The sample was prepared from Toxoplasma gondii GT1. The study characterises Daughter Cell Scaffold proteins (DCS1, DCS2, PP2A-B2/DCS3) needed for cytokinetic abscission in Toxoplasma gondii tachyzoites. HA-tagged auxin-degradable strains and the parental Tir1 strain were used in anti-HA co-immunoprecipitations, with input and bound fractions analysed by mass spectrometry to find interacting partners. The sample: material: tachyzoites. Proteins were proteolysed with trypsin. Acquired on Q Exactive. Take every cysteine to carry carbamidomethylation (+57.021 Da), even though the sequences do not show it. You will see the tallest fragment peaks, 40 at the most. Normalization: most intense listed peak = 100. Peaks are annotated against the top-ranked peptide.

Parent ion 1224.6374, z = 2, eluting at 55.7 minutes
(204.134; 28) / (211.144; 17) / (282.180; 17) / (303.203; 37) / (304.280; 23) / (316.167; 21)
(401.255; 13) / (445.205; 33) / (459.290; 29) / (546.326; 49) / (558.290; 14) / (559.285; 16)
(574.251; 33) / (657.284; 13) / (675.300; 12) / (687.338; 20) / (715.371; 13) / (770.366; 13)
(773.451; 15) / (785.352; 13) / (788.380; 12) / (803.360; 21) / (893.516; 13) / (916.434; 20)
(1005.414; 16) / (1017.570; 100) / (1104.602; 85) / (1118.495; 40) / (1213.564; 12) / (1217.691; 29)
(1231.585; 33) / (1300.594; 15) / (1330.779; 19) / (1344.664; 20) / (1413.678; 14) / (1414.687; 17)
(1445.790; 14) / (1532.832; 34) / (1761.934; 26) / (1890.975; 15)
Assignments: y2 at 204.13, y3 at 303.20, y5 at 459.29, y6 at 546.33, y8 at 773.45, y10 at 1017.57, y11 at 1104.60, y12 at 1217.69, y13 at 1330.78, y14 at 1445.79, y15 at 1532.83, y17 at 1761.93, y18 at 1890.98, b2 at 211.14, b3 at 282.18, b5 at 558.29, b6 at 687.34, b7 at 788.38, b8 at 916.43, b10 at 1118.50, b11 at 1231.59, b12 at 1344.66, b7-18 at 770.37, b11-18 at 1213.56, b13-18 at 1413.68, b13-17 at 1414.69, internal PAF at 316.17, internal PAFE at 445.21, internal PFNLS at 559.29, internal PAFEE at 574.25, internal PAFEET at 675.30
Proposed sequence: IPAFEETQSDLLSPFNLSGVVGK [98%]
Monoisotopic mass: 2447.2584 Da | Error: +0.8 ppm | Backbone bonds with an ion: 16 of 22 | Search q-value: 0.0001 | Precursor neutral mass: 2447.260 Da | Order taken from the database: I1-P2, F4-E5, P14-F15, N16-L17, G19-V20, G22-K23